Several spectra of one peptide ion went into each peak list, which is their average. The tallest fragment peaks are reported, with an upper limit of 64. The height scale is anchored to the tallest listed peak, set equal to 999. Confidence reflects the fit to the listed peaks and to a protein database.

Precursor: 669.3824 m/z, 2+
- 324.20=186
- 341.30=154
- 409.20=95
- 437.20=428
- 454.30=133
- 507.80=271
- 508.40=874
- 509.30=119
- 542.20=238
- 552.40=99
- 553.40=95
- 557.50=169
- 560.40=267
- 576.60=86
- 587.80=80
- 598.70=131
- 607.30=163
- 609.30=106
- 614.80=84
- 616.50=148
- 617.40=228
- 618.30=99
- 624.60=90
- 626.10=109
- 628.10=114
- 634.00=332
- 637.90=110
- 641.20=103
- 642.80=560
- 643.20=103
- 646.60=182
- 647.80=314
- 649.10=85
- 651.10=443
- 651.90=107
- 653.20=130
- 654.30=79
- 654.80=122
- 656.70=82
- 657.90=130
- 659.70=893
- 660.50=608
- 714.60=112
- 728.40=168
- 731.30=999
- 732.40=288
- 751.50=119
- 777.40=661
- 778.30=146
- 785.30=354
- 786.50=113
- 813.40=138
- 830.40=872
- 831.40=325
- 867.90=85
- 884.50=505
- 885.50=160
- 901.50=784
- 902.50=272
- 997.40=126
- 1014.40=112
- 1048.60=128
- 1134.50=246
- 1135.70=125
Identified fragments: 324.20 = b3, 341.30 = y3, 409.20 = a4, 437.20 = b4, 454.30 = y4, 507.80 = y9^2, 508.40 = b5, 509.30 = b5 isotope, 557.50 = y10^2, 607.30 = b6, 617.40 = y5, 618.30 = y5 isotope, 731.30 = y6, 732.40 = y6 isotope, 813.40 = y7-NH3, 830.40 = y7, 831.40 = y7 isotope, 884.50 = b8, 885.50 = b8 isotope, 901.50 = y8, 902.50 = y8 isotope, 1014.40 = y9, 1134.50 = b10, 1135.70 = b10 isotope
Top hit: Q(pyro)LVLAVNYIHGK, secure, 99%
PTMs: cyclisation to pyroglutamate on Q1; Molecular formula: C63H100N16O16; Monoisotopic mass: 1336.7503 Da; Backbone bonds with an ion: 9 of 11; Protein match: Serine/threonine-protein kinase ppk34 (ppk34, Q9UU87); Taxon: Schizosaccharomyces pombe; Order taken from the database: Q1-L2, G11-K12

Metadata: The analysed material came from Schizosaccharomyces pombe. Tandem mass spectra were obtained by CID. The fragment scans are low resolution (about ±0.5 m/z).